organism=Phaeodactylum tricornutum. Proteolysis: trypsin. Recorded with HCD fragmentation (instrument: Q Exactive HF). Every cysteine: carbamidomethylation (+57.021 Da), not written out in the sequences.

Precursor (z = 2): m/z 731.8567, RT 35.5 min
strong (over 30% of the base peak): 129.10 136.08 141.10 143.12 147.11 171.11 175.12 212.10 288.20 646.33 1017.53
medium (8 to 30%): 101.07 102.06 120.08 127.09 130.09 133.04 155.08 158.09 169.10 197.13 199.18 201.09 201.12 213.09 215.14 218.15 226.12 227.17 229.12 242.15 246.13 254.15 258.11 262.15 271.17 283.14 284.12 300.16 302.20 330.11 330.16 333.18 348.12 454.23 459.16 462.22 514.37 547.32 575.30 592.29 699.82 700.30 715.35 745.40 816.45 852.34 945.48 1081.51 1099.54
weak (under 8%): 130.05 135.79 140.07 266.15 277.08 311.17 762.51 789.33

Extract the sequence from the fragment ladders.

With a charge of 2+, the precursor at m/z 731.8567 amounts to 1461.699 Da as a neutral molecule.

With water plus a proton (19.018) as the starting point, the y ladder from the C-terminus reads:
y1 147.11: +128.09 = K
y2 218.15: +71.04 = A
y3 333.18: +115.03 = D
y4 462.22: +129.04 = E
y5 575.30: +113.08 = L/I
y6 646.33: +71.03 = A
y7 745.40: +99.07 = V
y8 816.45: +71.05 = A
y9 945.48: +129.03 = E
What remains between the final y ion and the whole peptide (MH+)? 517.23 = residues left unassigned

b ions in order from the N-terminus, measured from a proton (1.007):
b2 171.11: +170.10 = a gap that may be A + V, or G + L/I (this step gives no order)
b3 300.16: +129.05 = E

b 300.16 plus y 945.48 differs from the neutral mass plus two protons by 218.07 = a gap that may be A + M(+15.99), or M + S (this step gives no order)

These steps get as far as [gap 170.10]E[gap 218.07]EAVALEDAK, leaving the gaps open. Each L may be isoleucine.

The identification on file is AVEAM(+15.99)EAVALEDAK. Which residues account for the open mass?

170.10 Da is AV, whose residues add up to 170.106.
218.07 Da is AM(+15.99), whose residues add up to 218.073.
Peptide mass: 1461.702 Da (calculated).

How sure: 0.99
Matched peaks: imm E 102.06 | y1-18 129.10 | y1-17 130.09 | a2 143.12 | y1 147.11 | b2 171.11 | y2-17 201.12 | y2 218.15 | int. AVA 242.15 | b3 300.16 | int. EAM(+15.99)-18 330.11 | y3 333.18 | int. EAM(+15.99) 348.12 | b5-64 454.23 | y4 462.22 | y5 575.30 | y6 646.33 | b7-18 700.30 | y7 745.40 | y8 816.45 | y9 945.48